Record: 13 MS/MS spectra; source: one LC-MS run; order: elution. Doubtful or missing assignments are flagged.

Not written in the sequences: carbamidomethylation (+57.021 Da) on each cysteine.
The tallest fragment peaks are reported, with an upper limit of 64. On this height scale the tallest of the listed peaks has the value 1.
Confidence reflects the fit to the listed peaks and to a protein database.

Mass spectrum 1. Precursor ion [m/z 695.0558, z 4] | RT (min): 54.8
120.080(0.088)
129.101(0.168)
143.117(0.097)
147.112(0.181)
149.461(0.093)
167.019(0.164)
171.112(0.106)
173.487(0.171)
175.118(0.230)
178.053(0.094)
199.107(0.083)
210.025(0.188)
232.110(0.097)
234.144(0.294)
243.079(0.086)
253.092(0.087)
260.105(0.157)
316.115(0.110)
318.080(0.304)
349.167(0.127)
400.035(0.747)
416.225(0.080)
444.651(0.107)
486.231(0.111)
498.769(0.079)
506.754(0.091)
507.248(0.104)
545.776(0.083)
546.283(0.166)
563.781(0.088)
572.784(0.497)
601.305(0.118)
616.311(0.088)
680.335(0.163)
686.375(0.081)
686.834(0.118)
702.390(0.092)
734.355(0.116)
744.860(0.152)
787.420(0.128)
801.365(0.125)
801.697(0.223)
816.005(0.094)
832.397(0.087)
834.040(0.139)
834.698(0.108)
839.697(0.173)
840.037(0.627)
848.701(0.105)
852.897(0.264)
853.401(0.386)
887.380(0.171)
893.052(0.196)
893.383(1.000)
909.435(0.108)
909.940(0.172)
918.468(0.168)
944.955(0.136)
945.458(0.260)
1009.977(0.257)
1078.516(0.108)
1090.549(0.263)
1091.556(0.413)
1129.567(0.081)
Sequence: VCDSCHEAITDEERAPTATFHDSK picked at isotope +1, 99%
PTMs: only the fixed ones
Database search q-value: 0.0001
Marked peaks: 120.080 -> immonium F | 129.101 -> y1-H2O | 147.112 -> y1 | 232.110 -> a2 | 234.144 -> y2 | 260.105 -> b2 | 349.167 -> y3 | 444.651 -> b7 2+ | 486.231 -> y4 | 680.335 -> y12 2+ | 734.355 -> y6 | 744.860 -> y13 2+ | 801.365 -> y21 3+ | 801.697 -> y21 3+ 13C | 839.697 -> y22 3+ | 840.037 -> y22 3+ 13C | 852.897 -> y15 2+ | 853.401 -> y15 2+ 13C | 887.380 -> b15 2+ | 893.052 -> y23 3+ | 893.383 -> y23 3+ 13C | 909.435 -> y16 2+ | 909.940 -> y16 2+ 13C | 944.955 -> y17 2+ | 945.458 -> y17 2+ 13C

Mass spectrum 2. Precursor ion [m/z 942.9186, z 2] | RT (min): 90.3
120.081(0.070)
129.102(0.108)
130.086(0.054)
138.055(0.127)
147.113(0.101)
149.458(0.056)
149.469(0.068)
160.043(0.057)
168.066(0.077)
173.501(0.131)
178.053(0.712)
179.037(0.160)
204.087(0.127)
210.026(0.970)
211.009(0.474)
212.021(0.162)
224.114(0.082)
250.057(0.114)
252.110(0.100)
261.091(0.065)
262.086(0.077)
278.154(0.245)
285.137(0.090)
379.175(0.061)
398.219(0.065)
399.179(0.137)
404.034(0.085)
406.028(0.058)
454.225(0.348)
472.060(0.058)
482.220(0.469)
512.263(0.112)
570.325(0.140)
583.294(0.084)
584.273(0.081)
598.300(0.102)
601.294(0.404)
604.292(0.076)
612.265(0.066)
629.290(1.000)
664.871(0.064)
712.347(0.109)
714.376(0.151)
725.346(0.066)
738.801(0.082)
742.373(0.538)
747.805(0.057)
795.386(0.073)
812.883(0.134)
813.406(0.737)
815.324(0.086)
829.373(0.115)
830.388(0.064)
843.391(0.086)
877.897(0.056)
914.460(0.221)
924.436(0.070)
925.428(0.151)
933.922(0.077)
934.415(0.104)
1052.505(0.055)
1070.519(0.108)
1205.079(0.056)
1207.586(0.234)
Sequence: MESCGIHETTFNSIMK, 85%
PTMs: only the fixed ones
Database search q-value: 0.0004
Marked peaks: 120.081 -> immonium F | 129.102 -> y1-H2O | 130.086 -> y1-NH3 | 147.113 -> y1 | 261.091 -> b2 | 278.154 -> y2 | 604.292 -> y10 2+ | 738.801 -> b13-H2O 2+ | 747.805 -> b13 2+ | 812.883 -> y14 2+ | 815.324 -> b7 | 933.922 -> precursor-H2O 2+ | 934.415 -> precursor-NH3 2+ | 1052.505 -> y9-H2O | 1070.519 -> y9 | 1207.586 -> y10

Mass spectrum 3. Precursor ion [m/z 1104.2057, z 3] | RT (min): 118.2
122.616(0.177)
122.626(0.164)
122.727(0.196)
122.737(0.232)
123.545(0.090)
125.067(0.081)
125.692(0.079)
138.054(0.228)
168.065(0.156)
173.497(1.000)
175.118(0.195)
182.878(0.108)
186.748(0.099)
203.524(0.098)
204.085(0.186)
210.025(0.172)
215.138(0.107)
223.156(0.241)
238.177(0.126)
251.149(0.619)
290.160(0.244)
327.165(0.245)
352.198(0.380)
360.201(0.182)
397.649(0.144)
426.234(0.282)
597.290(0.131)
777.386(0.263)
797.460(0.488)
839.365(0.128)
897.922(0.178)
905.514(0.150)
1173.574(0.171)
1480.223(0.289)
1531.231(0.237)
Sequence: HLTPITLELGGKNPCYVDDNCDPQIVANR picked at isotope +1, 60%
Marked peaks: 175.118 -> y1 | 223.156 -> a2 | 251.149 -> b2 | 352.198 -> b3 | 360.201 -> y3 | 797.460 -> y7 | 905.514 -> b8

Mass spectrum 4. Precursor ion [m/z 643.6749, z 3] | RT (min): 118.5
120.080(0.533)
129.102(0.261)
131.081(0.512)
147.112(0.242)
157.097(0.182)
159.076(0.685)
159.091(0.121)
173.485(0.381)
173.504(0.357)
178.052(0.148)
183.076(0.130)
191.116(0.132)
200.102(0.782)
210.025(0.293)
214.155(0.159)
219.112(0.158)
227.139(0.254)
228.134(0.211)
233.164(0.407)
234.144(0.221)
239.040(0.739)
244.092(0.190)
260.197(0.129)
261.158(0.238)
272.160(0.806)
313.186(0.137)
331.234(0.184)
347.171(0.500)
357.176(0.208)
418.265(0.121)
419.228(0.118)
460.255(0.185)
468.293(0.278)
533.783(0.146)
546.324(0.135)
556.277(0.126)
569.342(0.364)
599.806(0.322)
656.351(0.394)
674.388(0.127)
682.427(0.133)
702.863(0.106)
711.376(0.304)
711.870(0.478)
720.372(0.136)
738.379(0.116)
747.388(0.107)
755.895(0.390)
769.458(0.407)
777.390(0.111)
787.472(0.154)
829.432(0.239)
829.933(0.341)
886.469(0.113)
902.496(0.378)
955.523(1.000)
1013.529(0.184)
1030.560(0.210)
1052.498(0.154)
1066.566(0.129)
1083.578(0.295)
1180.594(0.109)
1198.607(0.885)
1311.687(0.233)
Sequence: SALFAQIN[Deamidated]QGESITHALK, 99%
PTMs: deamidation on N8
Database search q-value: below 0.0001
Marked peaks: 120.080 -> immonium F | 129.102 -> y1-H2O | 131.081 -> a2 | 147.112 -> y1 | 159.076 -> b2 | 191.116 -> int FA-CO | 200.102 -> int AQ | 219.112 -> int FA | 233.164 -> int LF-CO | 244.092 -> int N[Deamidated]Q | 260.197 -> y2 | 261.158 -> int LF | 272.160 -> b3 | 313.186 -> int AQI | 331.234 -> y3 | 347.171 -> int FAQ | 357.176 -> int QIN[Deamidated] | 419.228 -> b4 | 460.255 -> int LFAQ | 468.293 -> y4 | 533.783 -> y10-NH3 2+ | 569.342 -> y5 | 599.806 -> y11 2+ | 656.351 -> y12 2+ | 682.427 -> y6 | 711.376 -> y13-H2O 2+ | 711.870 -> y13-NH3 2+ | 720.372 -> y13 2+ | 747.388 -> y14-NH3 2+ | 755.895 -> y14 2+ | 769.458 -> y7 | 829.432 -> y15 2+ | 829.933 -> y15 2+ 13C | 955.523 -> y9 | 1083.578 -> y10 | 1180.594 -> y11-H2O | 1198.607 -> y11 | 1311.687 -> y12

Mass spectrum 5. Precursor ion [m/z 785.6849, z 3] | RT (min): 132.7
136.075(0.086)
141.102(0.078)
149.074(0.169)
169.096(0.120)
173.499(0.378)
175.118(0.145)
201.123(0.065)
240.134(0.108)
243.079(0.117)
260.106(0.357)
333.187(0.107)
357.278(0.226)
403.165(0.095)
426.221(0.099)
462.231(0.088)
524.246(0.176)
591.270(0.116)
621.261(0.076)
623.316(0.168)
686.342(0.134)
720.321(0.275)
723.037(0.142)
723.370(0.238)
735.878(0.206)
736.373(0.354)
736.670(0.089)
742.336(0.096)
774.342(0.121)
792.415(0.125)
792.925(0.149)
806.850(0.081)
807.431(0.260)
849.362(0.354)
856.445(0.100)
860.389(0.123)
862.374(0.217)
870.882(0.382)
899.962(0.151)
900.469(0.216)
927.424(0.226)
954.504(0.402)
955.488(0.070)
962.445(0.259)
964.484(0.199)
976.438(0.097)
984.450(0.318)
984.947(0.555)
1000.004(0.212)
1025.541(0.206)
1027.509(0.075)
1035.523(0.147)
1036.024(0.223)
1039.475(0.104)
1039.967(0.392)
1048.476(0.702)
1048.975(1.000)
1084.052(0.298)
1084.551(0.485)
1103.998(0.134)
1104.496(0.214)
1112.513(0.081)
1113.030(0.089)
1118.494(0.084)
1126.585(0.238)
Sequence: MQQNIQELEEQLEEEESAR, carrying a sodium ion in place of a proton (+21.982 Da) at an undetermined site, 90%
Marked peaks: 175.118 -> y1 | 243.079 -> b2-NH3 | 260.106 -> b2 | 333.187 -> y3 | 462.231 -> y4 | 591.270 -> y5 | 720.321 -> y6 | 742.336 -> y12 2+ | 806.850 -> y13 2+ | 849.362 -> y7 | 862.374 -> y14-NH3 2+ | 870.882 -> y14 2+ | 927.424 -> y15 2+ | 962.445 -> y8 | 984.450 -> y16 2+ | 984.947 -> y16 2+ 13C | 1039.475 -> y17-H2O 2+ | 1039.967 -> y17-NH3 2+ | 1048.476 -> y17 2+ | 1048.975 -> y17 2+ 13C | 1103.998 -> y18-NH3 2+ | 1104.496 -> y18-NH3 2+ 13C | 1112.513 -> y18 2+ | 1118.494 -> b9-H2O

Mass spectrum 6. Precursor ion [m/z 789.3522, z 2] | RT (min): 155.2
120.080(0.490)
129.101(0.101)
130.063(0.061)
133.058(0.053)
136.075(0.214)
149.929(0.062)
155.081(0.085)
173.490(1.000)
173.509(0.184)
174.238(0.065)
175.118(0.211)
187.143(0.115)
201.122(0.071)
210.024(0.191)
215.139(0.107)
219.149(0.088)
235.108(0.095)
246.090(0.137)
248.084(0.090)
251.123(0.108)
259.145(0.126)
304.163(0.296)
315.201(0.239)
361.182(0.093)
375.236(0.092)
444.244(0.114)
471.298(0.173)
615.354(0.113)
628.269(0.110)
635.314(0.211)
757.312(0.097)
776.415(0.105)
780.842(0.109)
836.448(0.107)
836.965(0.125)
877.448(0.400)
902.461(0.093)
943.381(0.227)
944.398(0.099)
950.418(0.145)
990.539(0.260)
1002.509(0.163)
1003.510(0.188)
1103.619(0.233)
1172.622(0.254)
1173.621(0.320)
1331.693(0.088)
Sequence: MFVLDEADEMLSR with a sodium ion in place of a proton (+21.982 Da) (unlocalised), 40%
Marked peaks: 120.080 -> immonium F | 175.118 -> y1 | 251.123 -> a2 | 375.236 -> y3 | 628.269 -> b5 | 635.314 -> y5 | 757.312 -> b6 | 780.842 -> precursor-NH3 2+ | 943.381 -> b8 | 950.418 -> y8

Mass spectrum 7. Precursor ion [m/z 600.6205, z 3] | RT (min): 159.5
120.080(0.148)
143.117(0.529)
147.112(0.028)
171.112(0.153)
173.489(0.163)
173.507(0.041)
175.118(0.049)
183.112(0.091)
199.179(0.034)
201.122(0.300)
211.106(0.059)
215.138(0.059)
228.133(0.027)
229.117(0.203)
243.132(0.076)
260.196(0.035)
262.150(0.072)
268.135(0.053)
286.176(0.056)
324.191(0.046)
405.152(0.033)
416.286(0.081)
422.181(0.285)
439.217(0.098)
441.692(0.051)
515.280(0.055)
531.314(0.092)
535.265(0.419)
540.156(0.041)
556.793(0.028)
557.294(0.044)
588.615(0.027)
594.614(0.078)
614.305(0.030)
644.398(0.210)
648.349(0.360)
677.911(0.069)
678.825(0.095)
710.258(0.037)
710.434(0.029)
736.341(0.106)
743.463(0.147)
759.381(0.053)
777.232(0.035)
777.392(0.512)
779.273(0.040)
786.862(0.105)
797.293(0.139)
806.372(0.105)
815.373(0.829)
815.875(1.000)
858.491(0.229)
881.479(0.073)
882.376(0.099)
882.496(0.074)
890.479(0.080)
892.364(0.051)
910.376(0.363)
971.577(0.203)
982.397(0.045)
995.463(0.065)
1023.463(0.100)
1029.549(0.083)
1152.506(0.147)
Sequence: GLGTDEDSLIEIICSR + a sodium ion in place of a proton (+21.982 Da) (site open), 90%
Marked peaks: 143.117 -> a2 | 171.112 -> b2 | 175.118 -> y1 | 183.112 -> int SL-H2O | 201.122 -> int SL | 215.138 -> int IE-CO | 228.133 -> b3 | 243.132 -> int IE | 262.150 -> y2 | 268.135 -> y4 2+ | 405.152 -> y3-NH3 | 422.181 -> y3 | 535.265 -> y4 | 594.614 -> precursor-H2O 3+ | 614.305 -> y10 2+ | 648.349 -> y5 | 678.825 -> y11 2+ | 710.258 -> b7 | 736.341 -> y12 2+ | 759.381 -> y6-H2O | 777.392 -> y6 | 779.273 -> b8-H2O | 786.862 -> y13 2+ | 797.293 -> b8 | 806.372 -> y14-H2O 2+ | 815.373 -> y14 2+ | 815.875 -> y14 2+ 13C | 882.376 -> a9 | 890.479 -> y7 | 892.364 -> b9-H2O | 910.376 -> b9 | 995.463 -> a10 | 1023.463 -> b10 | 1152.506 -> b11

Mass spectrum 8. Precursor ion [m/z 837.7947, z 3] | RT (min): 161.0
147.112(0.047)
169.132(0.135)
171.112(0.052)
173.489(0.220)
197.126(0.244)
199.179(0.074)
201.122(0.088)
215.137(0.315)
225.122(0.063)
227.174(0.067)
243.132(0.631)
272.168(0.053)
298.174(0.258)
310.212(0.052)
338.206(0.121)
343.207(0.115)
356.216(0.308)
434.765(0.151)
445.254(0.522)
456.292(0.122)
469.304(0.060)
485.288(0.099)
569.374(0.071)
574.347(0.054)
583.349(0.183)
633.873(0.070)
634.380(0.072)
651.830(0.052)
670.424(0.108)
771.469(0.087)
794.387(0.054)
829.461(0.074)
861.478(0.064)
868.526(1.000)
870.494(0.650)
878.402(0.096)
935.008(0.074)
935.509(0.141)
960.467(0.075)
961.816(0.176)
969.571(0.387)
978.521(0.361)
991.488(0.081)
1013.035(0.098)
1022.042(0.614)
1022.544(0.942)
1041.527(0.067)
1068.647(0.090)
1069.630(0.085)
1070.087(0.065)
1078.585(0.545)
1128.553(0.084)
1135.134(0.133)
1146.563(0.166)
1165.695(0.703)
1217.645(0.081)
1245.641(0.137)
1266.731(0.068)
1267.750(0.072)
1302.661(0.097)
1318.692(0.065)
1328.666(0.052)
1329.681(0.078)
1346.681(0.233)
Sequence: ELILSSEPSPAVTPVTPTTLIAPR with a sodium ion in place of a proton (+21.982 Da); the site is not settled, 90%
Marked peaks: 169.132 -> int PV-CO | 171.112 -> int AV | 197.126 -> int PV | 199.179 -> int LI-CO | 201.122 -> int LS | 215.137 -> a2 | 225.122 -> b2-H2O | 227.174 -> int LI | 243.132 -> b2 | 272.168 -> y2 | 298.174 -> int VTP | 338.206 -> b3-H2O | 343.207 -> y3 | 356.216 -> b3 | 434.765 -> y8 2+ | 456.292 -> y4 | 469.304 -> b4 | 485.288 -> y9 2+ | 569.374 -> y5 | 574.347 -> y11-H2O 2+ | 583.349 -> y11 2+ | 633.873 -> y12 2+ | 634.380 -> y12 2+ 13C | 670.424 -> y6 | 771.469 -> y7 | 794.387 -> b7 | 868.526 -> y8 | 935.008 -> y18 2+ | 935.509 -> y18 2+ 13C | 960.467 -> b9-H2O | 969.571 -> y9 | 978.521 -> y19 2+ | 1013.035 -> y20-H2O 2+ | 1022.042 -> y20 2+ | 1022.544 -> y20 2+ 13C | 1068.647 -> y10 | 1070.087 -> y21-NH3 2+ | 1078.585 -> y21 2+ | 1128.553 -> b11-H2O | 1135.134 -> y22 2+ | 1146.563 -> b11 | 1165.695 -> y11 | 1245.641 -> b12 | 1266.731 -> y12 | 1318.692 -> a13 | 1328.666 -> b13-H2O | 1346.681 -> b13

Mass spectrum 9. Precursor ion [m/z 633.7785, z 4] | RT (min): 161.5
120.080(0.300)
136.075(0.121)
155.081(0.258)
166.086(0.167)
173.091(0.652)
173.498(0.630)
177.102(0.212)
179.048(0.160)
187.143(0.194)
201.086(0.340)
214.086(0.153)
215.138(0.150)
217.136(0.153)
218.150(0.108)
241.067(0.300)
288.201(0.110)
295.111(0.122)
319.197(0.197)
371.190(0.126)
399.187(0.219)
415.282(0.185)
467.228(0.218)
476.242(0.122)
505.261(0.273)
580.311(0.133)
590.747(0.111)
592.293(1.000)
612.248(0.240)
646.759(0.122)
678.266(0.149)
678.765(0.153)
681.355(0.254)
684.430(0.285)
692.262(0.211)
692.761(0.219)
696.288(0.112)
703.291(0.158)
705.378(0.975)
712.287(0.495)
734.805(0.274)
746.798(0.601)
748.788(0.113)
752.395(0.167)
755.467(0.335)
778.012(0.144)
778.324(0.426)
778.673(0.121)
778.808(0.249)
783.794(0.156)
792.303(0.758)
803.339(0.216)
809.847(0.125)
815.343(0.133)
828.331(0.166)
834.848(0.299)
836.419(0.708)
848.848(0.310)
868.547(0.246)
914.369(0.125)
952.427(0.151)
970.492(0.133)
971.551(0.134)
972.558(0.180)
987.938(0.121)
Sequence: AEGSDVANAVLDGADCIMLSGETAK with a calcium ion in place of two protons (+37.947 Da); the site is not settled, 40%
Marked peaks: 173.091 -> a2 | 201.086 -> b2 | 218.150 -> y2 | 319.197 -> y3 | 505.261 -> y5 | 592.293 -> y6 | 705.378 -> y7 | 809.847 -> y15 2+ | 815.343 -> b9 | 836.419 -> y8

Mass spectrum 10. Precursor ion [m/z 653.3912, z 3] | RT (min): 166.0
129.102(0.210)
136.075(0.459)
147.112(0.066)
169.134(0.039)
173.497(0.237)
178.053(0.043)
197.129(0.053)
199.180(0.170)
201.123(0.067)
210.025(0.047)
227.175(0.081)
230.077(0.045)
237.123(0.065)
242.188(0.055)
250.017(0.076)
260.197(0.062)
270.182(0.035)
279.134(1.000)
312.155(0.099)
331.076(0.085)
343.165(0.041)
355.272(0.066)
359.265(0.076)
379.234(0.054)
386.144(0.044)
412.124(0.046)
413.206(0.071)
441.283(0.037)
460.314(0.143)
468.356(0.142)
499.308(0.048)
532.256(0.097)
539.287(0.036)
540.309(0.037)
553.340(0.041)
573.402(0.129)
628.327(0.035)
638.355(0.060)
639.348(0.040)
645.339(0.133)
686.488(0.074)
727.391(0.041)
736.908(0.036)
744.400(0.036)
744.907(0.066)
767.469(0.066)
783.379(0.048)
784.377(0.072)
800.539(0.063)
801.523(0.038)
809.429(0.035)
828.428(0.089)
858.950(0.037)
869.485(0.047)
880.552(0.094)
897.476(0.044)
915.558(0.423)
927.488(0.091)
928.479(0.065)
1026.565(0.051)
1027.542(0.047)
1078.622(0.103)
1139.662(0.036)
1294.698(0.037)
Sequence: LLKIPVDTYN[Deamidated]NILTVLK, 65%; or LLKIPVDTYNN[Deamidated]ILTVLK, 35%
These differ only in where the modification sits.
Marked peaks under the best match: 129.102 -> y1-H2O | 136.075 -> immonium Y | 147.112 -> y1 | 169.134 -> b3-H2O 2+ | 199.180 -> a2 | 227.175 -> b2 | 242.188 -> y2-H2O | 260.197 -> y2 | 312.155 -> int PVD | 355.272 -> b3 | 359.265 -> y3 | 413.206 -> int PVDT | 460.314 -> y4 | 468.356 -> b4 | 573.402 -> y5 | 628.327 -> b11-NH3 2+ | 686.488 -> y6 | 736.908 -> y13-H2O 2+ | 800.539 -> y7 | 880.552 -> b8 | 915.558 -> y8 | 1078.622 -> y9 | 1294.698 -> y11

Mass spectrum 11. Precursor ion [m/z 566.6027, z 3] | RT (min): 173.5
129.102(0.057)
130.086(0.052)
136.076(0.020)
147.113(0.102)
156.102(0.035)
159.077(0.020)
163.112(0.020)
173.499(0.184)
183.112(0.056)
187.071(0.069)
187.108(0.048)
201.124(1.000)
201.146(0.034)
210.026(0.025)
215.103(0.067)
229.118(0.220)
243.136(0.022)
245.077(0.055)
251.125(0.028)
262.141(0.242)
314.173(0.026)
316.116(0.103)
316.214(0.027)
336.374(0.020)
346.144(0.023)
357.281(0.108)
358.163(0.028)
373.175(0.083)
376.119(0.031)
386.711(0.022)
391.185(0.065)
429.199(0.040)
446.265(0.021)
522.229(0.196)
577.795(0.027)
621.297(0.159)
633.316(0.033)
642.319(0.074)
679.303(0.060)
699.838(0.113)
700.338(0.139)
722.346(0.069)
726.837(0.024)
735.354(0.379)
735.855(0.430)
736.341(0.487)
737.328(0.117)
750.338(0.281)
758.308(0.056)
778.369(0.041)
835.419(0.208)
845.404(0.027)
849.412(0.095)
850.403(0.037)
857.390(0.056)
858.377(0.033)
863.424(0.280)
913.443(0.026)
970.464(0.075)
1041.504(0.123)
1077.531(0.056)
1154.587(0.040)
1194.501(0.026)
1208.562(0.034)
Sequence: DLADELALVDVMEDK plus a sodium ion in place of a proton (+21.982 Da), site not determined, 90%
Marked peaks: 129.102 -> y1-H2O | 130.086 -> y1-NH3 | 147.113 -> y1 | 159.077 -> int AD-CO | 187.071 -> int AD | 201.124 -> a2 | 229.118 -> b2 | 243.136 -> int EL | 245.077 -> int DE | 262.141 -> y2 | 314.173 -> int ELA | 316.116 -> int ADE | 358.163 -> int DEL | 373.175 -> y3-H2O | 376.119 -> int MED | 391.185 -> y3 | 429.199 -> y7 2+ | 522.229 -> y4 | 577.795 -> y10 2+ | 621.297 -> y5 | 633.316 -> y11-H2O 2+ | 642.319 -> y11 2+ | 699.838 -> y12 2+ | 700.338 -> y12 2+ 13C | 726.837 -> y13-NH3 2+ | 735.354 -> y13 2+ | 735.855 -> y13 2+ 13C | 758.308 -> y6 | 849.412 -> precursor 2+ | 857.390 -> y7 | 970.464 -> y8 | 1041.504 -> y9 | 1077.531 -> b10 | 1154.587 -> y10

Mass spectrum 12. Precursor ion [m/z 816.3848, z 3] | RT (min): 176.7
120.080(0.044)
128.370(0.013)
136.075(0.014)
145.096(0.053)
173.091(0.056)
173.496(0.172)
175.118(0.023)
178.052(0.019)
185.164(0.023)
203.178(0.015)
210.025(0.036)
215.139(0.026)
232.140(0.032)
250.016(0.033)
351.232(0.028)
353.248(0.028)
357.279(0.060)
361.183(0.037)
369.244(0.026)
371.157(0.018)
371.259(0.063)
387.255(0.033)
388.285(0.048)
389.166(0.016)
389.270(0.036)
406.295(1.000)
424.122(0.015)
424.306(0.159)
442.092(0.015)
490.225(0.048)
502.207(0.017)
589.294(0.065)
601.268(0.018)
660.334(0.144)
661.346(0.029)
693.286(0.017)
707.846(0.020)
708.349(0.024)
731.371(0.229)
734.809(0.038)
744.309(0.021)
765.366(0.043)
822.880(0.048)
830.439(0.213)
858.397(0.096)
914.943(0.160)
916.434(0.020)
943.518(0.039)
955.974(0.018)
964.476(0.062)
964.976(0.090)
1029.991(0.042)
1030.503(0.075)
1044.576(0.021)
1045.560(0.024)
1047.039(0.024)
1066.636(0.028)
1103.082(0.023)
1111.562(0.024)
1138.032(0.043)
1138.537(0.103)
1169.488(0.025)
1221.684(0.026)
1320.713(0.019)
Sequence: TASEMVLADDNFSTIVAAVEEGR + a sodium ion in place of a proton (+21.982 Da) (site open), 90%
Marked peaks: 120.080 -> immonium F | 145.096 -> a2 | 173.091 -> b2 | 175.118 -> y1 | 232.140 -> y2 | 361.183 -> y3 | 371.157 -> b4-H2O | 389.166 -> b4 | 490.225 -> y4 | 589.294 -> y5 | 601.268 -> b6-H2O | 660.334 -> y6 | 731.371 -> y7 | 765.366 -> y14 2+ | 822.880 -> y15 2+ | 830.439 -> y8 | 858.397 -> y16 2+ | 914.943 -> y17 2+ | 943.518 -> y9 | 955.974 -> y18-NH3 2+ | 964.476 -> y18 2+ | 964.976 -> y18 2+ 13C | 1029.991 -> y19 2+ | 1044.576 -> y10 | 1138.032 -> y21 2+ | 1138.537 -> y21 2+ 13C | 1169.488 -> b11

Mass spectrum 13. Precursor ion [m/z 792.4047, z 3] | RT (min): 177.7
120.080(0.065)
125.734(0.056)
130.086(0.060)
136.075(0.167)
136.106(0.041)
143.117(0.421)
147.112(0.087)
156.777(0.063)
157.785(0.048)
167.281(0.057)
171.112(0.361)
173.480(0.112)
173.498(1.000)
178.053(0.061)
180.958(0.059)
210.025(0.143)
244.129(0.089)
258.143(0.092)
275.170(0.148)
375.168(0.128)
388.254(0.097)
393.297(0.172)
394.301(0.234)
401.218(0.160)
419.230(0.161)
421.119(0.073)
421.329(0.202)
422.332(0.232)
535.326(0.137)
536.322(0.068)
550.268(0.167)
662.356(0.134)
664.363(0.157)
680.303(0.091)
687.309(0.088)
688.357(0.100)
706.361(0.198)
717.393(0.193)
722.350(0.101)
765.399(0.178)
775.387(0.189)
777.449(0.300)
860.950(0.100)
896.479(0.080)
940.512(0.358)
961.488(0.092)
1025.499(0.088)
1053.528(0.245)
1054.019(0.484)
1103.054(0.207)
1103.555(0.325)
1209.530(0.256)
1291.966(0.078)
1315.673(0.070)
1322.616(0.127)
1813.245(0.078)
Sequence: AVVGEEALTSDDLLYLEFLQK with a sodium ion in place of a proton (+21.982 Da) (unlocalised), 90%
Marked peaks: 120.080 -> immonium F | 130.086 -> y1-NH3 | 136.075 -> immonium Y | 143.117 -> a2 | 147.112 -> y1 | 171.112 -> b2 | 258.143 -> y2-NH3 | 275.170 -> y2 | 388.254 -> y3 | 535.326 -> y4 | 664.363 -> y5 | 777.449 -> y6 | 940.512 -> y7 | 1053.528 -> y18 2+ | 1103.054 -> y19 2+ | 1103.555 -> y19 2+ 13C | 1209.530 -> b12 | 1322.616 -> b13

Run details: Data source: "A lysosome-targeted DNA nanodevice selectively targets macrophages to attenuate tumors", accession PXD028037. The sample comes from Mus musculus. Enzymatic digestion was performed using trypsin. Tandem mass spectra were obtained on Orbitrap Fusion Lumos by means of HCD fragmentation.